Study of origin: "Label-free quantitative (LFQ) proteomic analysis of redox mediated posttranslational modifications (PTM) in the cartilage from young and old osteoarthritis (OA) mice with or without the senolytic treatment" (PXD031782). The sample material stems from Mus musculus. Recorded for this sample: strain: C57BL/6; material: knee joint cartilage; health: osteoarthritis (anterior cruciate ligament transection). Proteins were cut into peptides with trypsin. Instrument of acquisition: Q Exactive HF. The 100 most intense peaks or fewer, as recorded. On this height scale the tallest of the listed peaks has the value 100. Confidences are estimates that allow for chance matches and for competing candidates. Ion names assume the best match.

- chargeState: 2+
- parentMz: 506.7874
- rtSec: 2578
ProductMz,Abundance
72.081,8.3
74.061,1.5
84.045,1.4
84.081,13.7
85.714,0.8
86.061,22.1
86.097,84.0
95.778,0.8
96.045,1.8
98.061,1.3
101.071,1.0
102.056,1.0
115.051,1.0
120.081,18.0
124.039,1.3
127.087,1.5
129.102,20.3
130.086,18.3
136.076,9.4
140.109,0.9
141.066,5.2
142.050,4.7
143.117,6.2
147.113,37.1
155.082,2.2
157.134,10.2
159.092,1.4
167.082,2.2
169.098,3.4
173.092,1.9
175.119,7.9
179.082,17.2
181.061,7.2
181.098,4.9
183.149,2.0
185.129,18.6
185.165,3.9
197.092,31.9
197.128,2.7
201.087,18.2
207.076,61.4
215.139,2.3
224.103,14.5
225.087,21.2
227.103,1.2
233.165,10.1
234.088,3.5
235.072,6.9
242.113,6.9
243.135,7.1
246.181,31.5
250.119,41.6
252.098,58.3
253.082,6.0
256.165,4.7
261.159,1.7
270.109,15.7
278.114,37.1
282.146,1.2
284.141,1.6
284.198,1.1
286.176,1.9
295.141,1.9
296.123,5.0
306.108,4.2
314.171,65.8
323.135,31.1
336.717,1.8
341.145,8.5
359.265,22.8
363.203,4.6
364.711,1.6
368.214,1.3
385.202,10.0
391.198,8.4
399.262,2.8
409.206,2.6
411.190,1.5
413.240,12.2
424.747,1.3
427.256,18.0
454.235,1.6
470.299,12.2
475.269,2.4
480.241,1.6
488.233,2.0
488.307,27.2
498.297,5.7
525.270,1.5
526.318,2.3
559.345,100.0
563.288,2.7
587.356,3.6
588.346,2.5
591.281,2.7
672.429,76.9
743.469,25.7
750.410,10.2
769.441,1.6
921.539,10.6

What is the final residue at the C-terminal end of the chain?
K, that is, lysine.

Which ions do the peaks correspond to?
147.113: y1
246.181: y2
359.265: y3
488.307: y4
559.345: y5
672.429: y6
336.717: y6++
341.145: b3
525.270: b5
129.102: y1-H2O
130.086: y1-NH3
470.299: y4-H2O
323.135: b3-H2O
101.071: a1
314.171: LAE internal
413.240: AELV internal
427.256: LAEL internal
72.081: immonium V
84.045: immonium E-H2O
84.081: immonium K-NH3
86.097: immonium L/I
102.056: immonium E

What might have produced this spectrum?
QDPLAELVK (0.98)

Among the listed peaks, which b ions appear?
b3 and b5.

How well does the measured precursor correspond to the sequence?
Calculation gives m/z 506.7873, hence an error of +0.2 ppm.

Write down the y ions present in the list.
y1, y2, y3, y4, y5 and y6.